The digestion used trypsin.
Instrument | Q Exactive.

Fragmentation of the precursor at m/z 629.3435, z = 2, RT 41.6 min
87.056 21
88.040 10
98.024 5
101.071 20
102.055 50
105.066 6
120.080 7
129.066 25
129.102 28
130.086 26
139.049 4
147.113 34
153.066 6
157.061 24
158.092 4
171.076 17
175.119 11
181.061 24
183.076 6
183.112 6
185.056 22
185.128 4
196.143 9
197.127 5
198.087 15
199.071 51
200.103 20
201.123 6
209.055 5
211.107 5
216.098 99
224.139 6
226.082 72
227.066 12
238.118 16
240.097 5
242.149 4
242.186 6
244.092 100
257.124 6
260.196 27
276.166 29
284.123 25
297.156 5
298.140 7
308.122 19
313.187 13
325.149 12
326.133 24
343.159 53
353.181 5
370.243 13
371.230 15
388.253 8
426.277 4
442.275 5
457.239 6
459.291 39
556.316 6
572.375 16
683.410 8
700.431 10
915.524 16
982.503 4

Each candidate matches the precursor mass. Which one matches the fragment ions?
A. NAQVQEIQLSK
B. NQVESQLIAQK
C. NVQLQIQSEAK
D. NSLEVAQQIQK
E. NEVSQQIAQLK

E: NEVSQQIAQLK. b and y ions that find a matching peak: 1 for A, 4 for B, 1 for C, 2 for D and 9 for E.

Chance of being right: 0.99
Identified fragments: 147.113 y1; 260.196 y2; 388.253 y3; 459.291 y4; 572.375 y5; 700.431 y6; 915.524 y8; 244.092 b2; 343.159 b3; 129.102 y1-H2O; 130.086 y1-NH3; 242.186 y2-H2O; 370.243 y3-H2O; 371.230 y3-NH3; 683.410 y6-NH3; 226.082 b2-H2O; 227.066 b2-NH3; 325.149 b3-H2O; 326.133 b3-NH3; 87.056 a1; 216.098 a2; 185.128 IA internal; 200.103 AQ internal; 242.149 QI internal; 257.124 QQ internal; 313.187 QIA internal; 457.239 SQQI internal; 101.071 Imm-Q; 102.055 Imm-E